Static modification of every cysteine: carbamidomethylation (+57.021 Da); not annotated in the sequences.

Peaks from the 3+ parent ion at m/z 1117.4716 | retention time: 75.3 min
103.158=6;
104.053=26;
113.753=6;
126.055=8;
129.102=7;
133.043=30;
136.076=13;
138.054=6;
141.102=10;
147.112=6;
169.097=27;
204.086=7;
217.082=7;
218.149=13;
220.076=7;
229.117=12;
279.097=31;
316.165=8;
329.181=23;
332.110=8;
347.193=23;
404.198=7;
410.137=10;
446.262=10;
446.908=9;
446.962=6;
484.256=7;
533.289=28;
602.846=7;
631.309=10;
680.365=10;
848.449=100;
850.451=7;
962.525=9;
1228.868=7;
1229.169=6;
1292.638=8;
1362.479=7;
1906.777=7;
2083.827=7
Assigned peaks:
mz,ion
104.053,imm M
129.102,y1-H2O+
133.043,imm C(cam)
136.076,imm Y
141.102,PA-CO internal
147.112,y1+
169.097,PA internal
217.082,SE internal
218.149,y2+
229.117,VE internal
279.097,b2+
316.165,PAF internal
329.181,y3-H2O+
332.110,SED internal
347.193,y3+
410.137,b3+
446.262,y4+
533.289,y5+
631.309,PAFSVE internal
680.365,y6+
848.449,y8+
1292.638,y12+
Peptide candidates:
#1 YDMMGTCSYTMVELCSEDDTLPAFSVEAK [0.90]
Calculated monoisotopic mass: 3349.3845 Da
Intensity explained: 77%
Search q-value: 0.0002
Protein: IgGFc-binding protein (FCGBP, Q9Y6R7)
Location: 488-516
Measured neutral mass: 3349.393 Da
Order not shown by the fragments: Y1-D2, M4-E17, D18-L21, P22-A23

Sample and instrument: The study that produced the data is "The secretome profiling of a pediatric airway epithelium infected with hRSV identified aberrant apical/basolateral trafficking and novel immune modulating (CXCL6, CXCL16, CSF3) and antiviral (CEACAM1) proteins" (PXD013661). Source organism: Homo sapiens. TCA/acetone precipitation, RapiGest, reduction/alkylation, trypsin digestion, C18 stage-tip desalting; nanoLC (C18, 90 min gradient) on Q Exactive, data-dependent HCD, label-free. Sample conditions: material: well-differentiated pediatric bronchial epithelial cell culture secretome; time: 96 hours post-infection. Protease for the digest: trypsin. Data were collected with HCD fragmentation on Q Exactive.